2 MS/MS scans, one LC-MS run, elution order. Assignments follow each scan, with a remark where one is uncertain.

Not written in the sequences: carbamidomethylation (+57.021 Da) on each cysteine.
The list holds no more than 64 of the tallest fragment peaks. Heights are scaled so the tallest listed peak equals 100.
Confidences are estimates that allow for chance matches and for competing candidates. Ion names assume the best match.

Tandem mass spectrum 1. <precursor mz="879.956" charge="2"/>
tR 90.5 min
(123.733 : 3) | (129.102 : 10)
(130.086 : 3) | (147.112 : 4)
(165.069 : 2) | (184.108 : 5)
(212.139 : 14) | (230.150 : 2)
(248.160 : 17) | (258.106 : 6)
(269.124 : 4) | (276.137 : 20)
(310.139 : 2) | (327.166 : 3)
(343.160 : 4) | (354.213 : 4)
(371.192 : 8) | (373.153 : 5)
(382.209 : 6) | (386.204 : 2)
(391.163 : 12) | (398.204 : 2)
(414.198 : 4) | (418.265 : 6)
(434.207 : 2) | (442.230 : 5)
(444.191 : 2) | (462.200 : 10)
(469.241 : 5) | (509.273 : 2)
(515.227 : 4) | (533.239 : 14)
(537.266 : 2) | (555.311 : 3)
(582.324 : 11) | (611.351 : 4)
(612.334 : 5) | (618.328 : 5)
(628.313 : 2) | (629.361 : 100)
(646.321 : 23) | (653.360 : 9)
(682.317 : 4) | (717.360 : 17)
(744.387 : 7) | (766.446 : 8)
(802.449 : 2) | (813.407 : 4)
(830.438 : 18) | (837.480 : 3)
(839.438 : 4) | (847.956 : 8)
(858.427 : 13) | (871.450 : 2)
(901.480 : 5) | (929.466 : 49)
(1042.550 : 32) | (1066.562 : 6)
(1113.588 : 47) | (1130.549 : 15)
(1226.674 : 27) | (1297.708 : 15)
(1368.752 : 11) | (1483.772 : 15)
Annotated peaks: nothing assigned
Peptide matches: no confident match

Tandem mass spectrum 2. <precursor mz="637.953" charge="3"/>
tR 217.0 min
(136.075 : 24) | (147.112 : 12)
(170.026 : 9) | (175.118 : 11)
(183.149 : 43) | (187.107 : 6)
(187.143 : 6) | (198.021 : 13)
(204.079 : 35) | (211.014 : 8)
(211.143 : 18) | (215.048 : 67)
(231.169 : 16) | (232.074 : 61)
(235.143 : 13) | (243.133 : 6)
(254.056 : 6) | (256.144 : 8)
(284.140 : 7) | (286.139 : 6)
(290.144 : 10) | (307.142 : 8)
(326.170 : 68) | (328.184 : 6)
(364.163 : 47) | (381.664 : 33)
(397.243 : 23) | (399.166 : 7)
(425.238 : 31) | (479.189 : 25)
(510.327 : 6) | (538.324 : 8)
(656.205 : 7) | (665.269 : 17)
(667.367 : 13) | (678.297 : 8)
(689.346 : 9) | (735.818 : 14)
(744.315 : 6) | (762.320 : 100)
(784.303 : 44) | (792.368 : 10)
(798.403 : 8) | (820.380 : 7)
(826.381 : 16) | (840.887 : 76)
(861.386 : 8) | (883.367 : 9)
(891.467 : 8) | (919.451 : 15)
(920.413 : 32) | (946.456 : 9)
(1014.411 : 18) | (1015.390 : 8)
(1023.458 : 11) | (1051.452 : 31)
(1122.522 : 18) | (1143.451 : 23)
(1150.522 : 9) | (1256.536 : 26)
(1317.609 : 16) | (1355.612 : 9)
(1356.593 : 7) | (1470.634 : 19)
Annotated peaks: 147.11 [y1]; 307.14 [y2]; 364.16 [y3]; 479.19 [y4]; 665.27 [y5]; 762.32 [y6]; 381.66 [y6++]; 861.39 [y7]; 1143.45 [y9]; 1256.54 [y10]; 1355.61 [y11]; 1470.63 [y12]; 735.82 [y12++]; 792.37 [y13++]; 840.89 [y14++]; 232.07 [b2]; 920.41 [b8]; 1051.45 [b9]; 1150.52 [b10]; 744.32 [y6-H2O]; 204.08 [a2]; 1023.46 [a9]; 1122.52 [a10]; 183.15 [internal PL-CO]; 211.14 [internal PL]; 256.14 [internal PW-CO]; 284.14 [internal PW]; 326.17 [internal PLD]; 328.18 [internal LDV]; 399.17 [internal PWD]; 425.24 [internal PLDV]; 538.32 [internal PLDVL]; 689.35 [internal PLDVLE(na)]
Peptide matches:
* ACPLDVLEMVPWDGCK + a sodium ion in place of a proton (+21.982 Da) (site open), probability 0.90

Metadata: The proteins were cleaved with trypsin. How were the spectra acquired? On Q Exactive, using HCD.